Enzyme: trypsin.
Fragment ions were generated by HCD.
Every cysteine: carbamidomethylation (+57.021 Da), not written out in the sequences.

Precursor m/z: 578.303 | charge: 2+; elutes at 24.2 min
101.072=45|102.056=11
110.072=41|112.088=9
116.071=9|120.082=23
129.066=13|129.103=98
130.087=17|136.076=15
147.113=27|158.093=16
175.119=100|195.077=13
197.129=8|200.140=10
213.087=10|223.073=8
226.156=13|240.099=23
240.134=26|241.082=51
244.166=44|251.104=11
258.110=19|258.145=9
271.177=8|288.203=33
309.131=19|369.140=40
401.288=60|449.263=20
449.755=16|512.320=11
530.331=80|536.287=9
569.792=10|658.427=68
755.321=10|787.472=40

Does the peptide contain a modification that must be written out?
Yes, as follows: cyclisation to pyroglutamate on the N-terminus.

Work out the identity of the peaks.
101.072: immonium Q, 102.056: immonium E, 112.088: immonium R-NH3, 158.093: y1-NH3, 175.119: y1, 213.087: a2, 223.073: b2-H2O, 240.099: internal EQ-H2O, 240.134: internal EK-H2O, 241.082: b2, 258.110: internal EQ, 258.145: internal EK, 271.177: y2-NH3, 288.203: y2, 369.140: b3, 401.288: y3, 449.263: y7-H2O++, 449.755: y7-NH3++, 512.320: y4-H2O, 530.331: y4, 569.792: parent-NH3++, 658.427: y5, 755.321: b6, 787.472: y6

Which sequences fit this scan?
[-17.0265]-QEQEKELLR, probability 99%

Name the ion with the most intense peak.
For m/z 175.119, the assignment is y1: the last residue (R), charge 1+.